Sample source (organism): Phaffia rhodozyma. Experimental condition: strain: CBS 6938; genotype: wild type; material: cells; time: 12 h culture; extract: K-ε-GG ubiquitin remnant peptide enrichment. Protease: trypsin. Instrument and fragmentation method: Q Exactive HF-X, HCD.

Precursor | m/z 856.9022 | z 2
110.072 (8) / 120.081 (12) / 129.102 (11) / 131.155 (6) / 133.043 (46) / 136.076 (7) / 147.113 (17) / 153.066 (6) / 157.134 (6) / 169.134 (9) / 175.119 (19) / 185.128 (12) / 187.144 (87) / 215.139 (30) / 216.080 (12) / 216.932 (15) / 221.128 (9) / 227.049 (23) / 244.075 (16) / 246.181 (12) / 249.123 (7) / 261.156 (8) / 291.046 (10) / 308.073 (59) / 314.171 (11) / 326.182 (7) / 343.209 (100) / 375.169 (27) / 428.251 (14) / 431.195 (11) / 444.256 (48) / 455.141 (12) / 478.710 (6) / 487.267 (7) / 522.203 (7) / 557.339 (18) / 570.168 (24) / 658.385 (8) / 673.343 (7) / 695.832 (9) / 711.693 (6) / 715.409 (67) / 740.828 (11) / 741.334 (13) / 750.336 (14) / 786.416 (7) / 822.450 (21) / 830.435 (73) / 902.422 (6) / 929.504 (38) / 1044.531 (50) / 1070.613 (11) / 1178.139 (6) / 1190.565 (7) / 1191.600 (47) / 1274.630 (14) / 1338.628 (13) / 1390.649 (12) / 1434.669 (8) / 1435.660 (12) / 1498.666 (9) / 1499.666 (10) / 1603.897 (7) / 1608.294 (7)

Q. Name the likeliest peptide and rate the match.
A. TIC(+57.02)M(+15.99)FDVDGTLTPAR
Confidence in the match: 99%

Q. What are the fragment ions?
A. 120.08: imm. F, 133.04: imm. C(cam), 175.12: y1, 187.14: a2, 215.14: b2, 308.07: int. C(+57.02)M(+15.99), 326.18: y3-17, 343.21: y3, 375.17: b3, 444.26: y4, 455.14: int. C(+57.02)M(+15.99)F, 522.20: b4, 557.34: y5, 570.17: int. C(+57.02)M(+15.99)FD, 658.39: y6, 715.41: y7, 740.83: y13-18(2+), 741.33: y13-18(2+) isotope, 830.44: y8, 929.50: y9, 1044.53: y10, 1191.60: y11, 1274.63: y12-64, 1338.63: y12, 1434.67: y13-64, 1435.66: y13-64 isotope, 1498.67: y13, 1499.67: y13 isotope

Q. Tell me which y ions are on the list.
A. y1, y3, y4, y5, y6, y7, y8, y9, y10, y11, y12 and y13.

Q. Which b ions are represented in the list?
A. b2, b3 and b4.

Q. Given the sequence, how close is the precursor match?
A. Calc. m/z 856.9027, error -0.6 ppm.

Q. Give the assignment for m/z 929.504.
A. That peak, m/z 929.504, is y9: the last 9 residues (VDGTLTPAR), charge 1+.